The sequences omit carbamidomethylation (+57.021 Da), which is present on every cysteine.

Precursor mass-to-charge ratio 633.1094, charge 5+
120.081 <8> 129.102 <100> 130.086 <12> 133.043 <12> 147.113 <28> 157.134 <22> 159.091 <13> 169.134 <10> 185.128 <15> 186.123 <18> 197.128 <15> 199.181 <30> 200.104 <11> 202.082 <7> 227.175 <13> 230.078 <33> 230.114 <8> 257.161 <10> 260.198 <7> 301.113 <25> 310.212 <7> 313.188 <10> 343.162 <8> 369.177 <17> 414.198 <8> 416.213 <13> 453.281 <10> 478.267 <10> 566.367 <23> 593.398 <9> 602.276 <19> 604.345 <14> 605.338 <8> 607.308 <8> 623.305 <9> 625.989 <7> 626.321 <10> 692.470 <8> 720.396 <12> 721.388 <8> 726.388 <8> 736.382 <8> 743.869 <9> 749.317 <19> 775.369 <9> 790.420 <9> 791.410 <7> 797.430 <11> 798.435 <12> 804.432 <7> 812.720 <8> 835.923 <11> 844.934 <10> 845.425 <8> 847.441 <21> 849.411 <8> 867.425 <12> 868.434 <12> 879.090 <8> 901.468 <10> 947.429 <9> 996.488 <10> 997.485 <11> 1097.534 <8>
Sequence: DNALLAQLIQDKLDAYKADDPTM[+15.9949]GEGPDK
Probability: 90%
Mods: oxidation on M23; Formula: C135H217N35O50S; Mass error: -4.0 ppm; Share of listed intensity explained: 36%; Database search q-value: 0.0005; Source protein: Syntaxin-binding protein 1 (STXBP1, P61764); Protein positions: 197-225; Taxon: Homo sapiens; Observed mass: 3160.511 Da
Assignments:
120.081 <8>[?] 129.102 <100>[y1-H2O] 130.086 <12>[y1-NH3] 133.043 <12>[?] 147.113 <28>[y1] 157.134 <22>[?] 159.091 <13>[?] 169.134 <10>[?] 185.128 <15>[?] 186.123 <18>[?] 197.128 <15>[?] 199.181 <30>[?] 200.104 <11>[?] 202.082 <7>[a2] 227.175 <13>[?] 230.078 <33>[b2] 230.114 <8>[?] 257.161 <10>[?] 260.198 <7>[?] 301.113 <25>[b3] 310.212 <7>[?] 313.188 <10>[int(LAQ)] 343.162 <8>[?] 369.177 <17>[?] 414.198 <8>[b4] 416.213 <13>[y4] 453.281 <10>[?] 478.267 <10>[?] 566.367 <23>[?] 593.398 <9>[?] 602.276 <19>[y6] 604.345 <14>[?] 605.338 <8>[?] 607.308 <8>[?] 623.305 <9>[?] 625.989 <7>[?] 626.321 <10>[?] 692.470 <8>[?] 720.396 <12>[?] 721.388 <8>[?] 726.388 <8>[b7] 736.382 <8>[?] 743.869 <9>[?] 749.317 <19>[y7] 775.369 <9>[?] 790.420 <9>[?] 791.410 <7>[?] 797.430 <11>[?] 798.435 <12>[?] 804.432 <7>[?] 812.720 <8>[y22 3+] 835.923 <11>[?] 844.934 <10>[?] 845.425 <8>[?] 847.441 <21>[?] 849.411 <8>[?] 867.425 <12>[?] 868.434 <12>[?] 879.090 <8>[y24 3+] 901.468 <10>[?] 947.429 <9>[y9] 996.488 <10>[?] 997.485 <11>[?] 1097.534 <8>[?]
Looks chimeric with: AGKPVICATQM[+15.9949]LESMIK, charge 3, m/z 631.66; its peaks: 257.161 = b3 | 260.198 = y2 | 453.281 = b5 | 478.267 = y4 | 566.367 = b6 | 607.308 = y5 | 720.396 = y6 | 797.430 = b8 | 867.425 = y7

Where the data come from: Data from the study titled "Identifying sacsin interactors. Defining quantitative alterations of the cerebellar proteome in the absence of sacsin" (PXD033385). Species listed for the study: Homo sapiens and Mus musculus. Sample details: strain: C57BL/6; material: cerebellum; genotype: wild type; extract: whole tissue lysate (8 M urea); method: Orbitrap Exploris 480. Digestion enzyme: trypsin. The data were collected using HCD fragmentation.